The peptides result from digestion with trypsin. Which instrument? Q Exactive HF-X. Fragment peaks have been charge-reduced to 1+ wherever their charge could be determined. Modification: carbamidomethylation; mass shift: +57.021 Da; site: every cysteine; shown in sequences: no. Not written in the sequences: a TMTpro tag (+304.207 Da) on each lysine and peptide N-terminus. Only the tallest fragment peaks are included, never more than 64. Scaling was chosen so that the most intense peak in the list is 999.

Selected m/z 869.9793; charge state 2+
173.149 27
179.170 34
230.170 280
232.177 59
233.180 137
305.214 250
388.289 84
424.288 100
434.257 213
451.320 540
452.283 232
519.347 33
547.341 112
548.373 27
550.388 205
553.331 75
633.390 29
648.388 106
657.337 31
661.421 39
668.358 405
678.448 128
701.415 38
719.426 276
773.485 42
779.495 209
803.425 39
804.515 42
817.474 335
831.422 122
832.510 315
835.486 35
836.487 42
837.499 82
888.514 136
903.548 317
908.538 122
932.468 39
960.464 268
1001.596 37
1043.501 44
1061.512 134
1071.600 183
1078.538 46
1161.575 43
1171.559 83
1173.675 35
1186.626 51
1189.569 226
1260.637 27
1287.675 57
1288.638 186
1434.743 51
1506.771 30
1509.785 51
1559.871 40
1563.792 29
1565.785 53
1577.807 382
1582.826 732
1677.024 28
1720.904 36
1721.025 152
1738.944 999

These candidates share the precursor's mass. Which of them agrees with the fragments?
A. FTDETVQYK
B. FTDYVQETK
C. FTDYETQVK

FTDYETQVK (C). Ion matches (b and y): 8 for A, 10 for B and 16 for C.

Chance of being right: 99%
Peak labels:
- y1, 451.320
- y2, 550.388
- y3, 678.448
- y4, 779.495
- y5, 908.538
- y6, 1071.600
- y7, 1186.626
- y8, 1287.675
- b1, 452.283
- b2, 553.331
- b3, 668.358
- b4, 831.422
- b5, 960.464
- b6, 1061.512
- b7, 1189.569
- b8, 1288.638
- y3-NH3, 661.421
- b6-H2O, 1043.501
- b7-H2O, 1171.559
- a1, 424.288
- a4, 803.425
- a5, 932.468
- a7, 1161.575
- a8, 1260.637
- precursor, 1738.944
- tag ion, 305.214